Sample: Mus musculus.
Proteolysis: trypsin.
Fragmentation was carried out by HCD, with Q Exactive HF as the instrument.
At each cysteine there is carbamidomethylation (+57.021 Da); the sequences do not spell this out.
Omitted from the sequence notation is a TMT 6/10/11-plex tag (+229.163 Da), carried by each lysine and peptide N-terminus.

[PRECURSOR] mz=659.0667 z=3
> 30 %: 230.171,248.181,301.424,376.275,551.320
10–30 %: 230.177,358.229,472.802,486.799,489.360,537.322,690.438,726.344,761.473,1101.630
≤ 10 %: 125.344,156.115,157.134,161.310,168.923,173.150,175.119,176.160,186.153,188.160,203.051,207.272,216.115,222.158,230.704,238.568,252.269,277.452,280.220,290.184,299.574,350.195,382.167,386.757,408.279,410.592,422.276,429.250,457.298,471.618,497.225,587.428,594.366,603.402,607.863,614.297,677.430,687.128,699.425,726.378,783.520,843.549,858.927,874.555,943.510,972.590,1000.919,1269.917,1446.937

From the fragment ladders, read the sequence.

Precursor at m/z 659.0667 and 3+, hence neutral mass 1974.178 Da.

y ions, from the C-terminus, starting at water plus a proton (19.018):
y1 376.275: +357.257 = K(+229.16)
y2 489.360: +113.085 = L/I
y3 603.402: +114.042 = N
y4 690.438: +87.036 = S
y5 761.473: +71.035 = A
y6 874.555: +113.082 = L/I
MH+ - last y ion: 1100.63 = a gap that this step does not resolve

We read the b series from the N-terminus, starting from a proton (1.007):
b1 587.428: +586.421 = K(+229.16) with the terminal +229.16
b ion 843.549: +256.121 = a gap consistent with Q + Q
b ion 972.590: +129.041 = E
b ion 1101.630: +129.040 = E

So far the sequence reads K(256.121 Da)EELASNLK, with masses in place of the unread parts. I and L are not distinguished.

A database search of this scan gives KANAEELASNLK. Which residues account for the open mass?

ANA weighs 256.117, for the gap of 256.121.
Peptide mass: 1974.172 Da (calculated).

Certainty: high, 99%
Identified fragments: intact tag at 230.171, b6++ at 551.320, y1 at 376.275, y5 at 761.473, y4 at 690.438, y2 at 489.360, b5++ at 486.799, b6 at 1101.630, b7++ at 607.863, y3 at 603.402, b1 at 587.428, b5 at 972.590, y6 at 874.555, b4++ at 422.276, b3++ at 386.757, b4 at 843.549